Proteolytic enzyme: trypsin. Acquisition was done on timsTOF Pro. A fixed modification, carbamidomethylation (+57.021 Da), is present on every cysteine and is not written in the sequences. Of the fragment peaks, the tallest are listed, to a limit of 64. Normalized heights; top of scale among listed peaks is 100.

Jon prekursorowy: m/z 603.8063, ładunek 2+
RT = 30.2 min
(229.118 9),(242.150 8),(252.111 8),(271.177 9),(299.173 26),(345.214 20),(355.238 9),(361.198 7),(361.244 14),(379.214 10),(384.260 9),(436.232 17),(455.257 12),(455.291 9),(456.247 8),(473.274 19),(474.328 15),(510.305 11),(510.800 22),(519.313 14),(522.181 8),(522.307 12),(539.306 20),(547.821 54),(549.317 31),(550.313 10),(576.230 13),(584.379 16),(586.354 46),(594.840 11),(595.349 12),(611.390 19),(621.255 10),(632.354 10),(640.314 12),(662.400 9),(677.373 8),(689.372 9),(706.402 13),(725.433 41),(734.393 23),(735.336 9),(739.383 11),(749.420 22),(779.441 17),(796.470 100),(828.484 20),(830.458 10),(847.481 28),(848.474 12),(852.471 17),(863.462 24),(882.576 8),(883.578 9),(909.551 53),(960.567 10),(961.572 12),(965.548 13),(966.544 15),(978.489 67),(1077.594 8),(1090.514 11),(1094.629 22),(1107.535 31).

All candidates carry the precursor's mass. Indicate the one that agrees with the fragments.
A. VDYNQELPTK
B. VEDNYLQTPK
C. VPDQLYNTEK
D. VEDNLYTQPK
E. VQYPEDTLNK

Option B.

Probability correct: 99%
Fragment annotation: 229.118 [b2] | 345.214 [y3] | 455.257 [y4-H2O] | 456.247 [y4-NH3] | 473.274 [y4] | 522.181 [int. EDNY] | 586.354 [y5] | 621.255 [b5] | 749.420 [y6] | 863.462 [y7] | 978.489 [y8] | 1090.514 [y9-NH3] | 1107.535 [y9]